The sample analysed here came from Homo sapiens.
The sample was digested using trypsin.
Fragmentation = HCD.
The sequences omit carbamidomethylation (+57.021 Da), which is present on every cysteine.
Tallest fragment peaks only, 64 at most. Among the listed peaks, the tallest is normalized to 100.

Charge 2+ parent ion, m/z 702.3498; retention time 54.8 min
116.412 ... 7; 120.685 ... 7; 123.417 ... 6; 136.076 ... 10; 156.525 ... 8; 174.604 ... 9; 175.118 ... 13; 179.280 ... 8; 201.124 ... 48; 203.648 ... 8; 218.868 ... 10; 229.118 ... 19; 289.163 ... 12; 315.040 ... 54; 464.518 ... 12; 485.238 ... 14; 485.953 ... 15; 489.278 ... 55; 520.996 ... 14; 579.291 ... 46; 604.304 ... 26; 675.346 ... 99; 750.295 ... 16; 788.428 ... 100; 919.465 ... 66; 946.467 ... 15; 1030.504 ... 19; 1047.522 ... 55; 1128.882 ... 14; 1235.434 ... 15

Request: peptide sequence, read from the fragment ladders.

A precursor at m/z 702.3498 with charge 2+ means a neutral mass of 1402.685 Da.

y ladder from the C-terminus, baseline water + proton = 19.018:
y1 175.118: +156.100 = R
y2 289.163: +114.045 = N
y4 489.278: +200.115 = a gap that could be L/I + S, or T + V
y5 604.304: +115.026 = D
y6 675.346: +71.042 = A
y7 788.428: +113.082 = L/I
y8 919.465: +131.037 = M
y9 1047.522: +128.057 = Q
From the last y ion to the intact peptide (MH+): 356.17 = a gap of unknown composition

The b ions, taken from the N-terminus, build up from a proton (1.007):
b2 229.118: +228.111 = a gap that could be D + L/I, or E + V, or M + P
b4 485.238: +256.120 = tentatively Q + Q

From b 229.118, y 1047.522 and the neutral mass: 128.06 = Q

From these steps alone: [228.111 Da]QQMLAD[200.115 Da]NR. Mass does not tell L from I, so L stands for either.

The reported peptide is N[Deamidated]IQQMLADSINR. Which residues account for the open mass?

N[Deamidated]I accounts for the 228.111 gap (calc. 228.111).
SI accounts for the 200.115 gap (calc. 200.116).
Whole peptide: calculated 1402.687 Da, measured 1402.685.

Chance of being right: 0.99
Assignments: 175.118 -> y(1), 201.124 -> a(2), 229.118 -> b(2), 289.163 -> y(2), 485.238 -> b(4), 489.278 -> y(4), 579.291 -> y(10)-H2O^2, 604.304 -> y(5), 675.346 -> y(6), 788.428 -> y(7), 919.465 -> y(8), 1030.504 -> y(9)-NH3, 1047.522 -> y(9)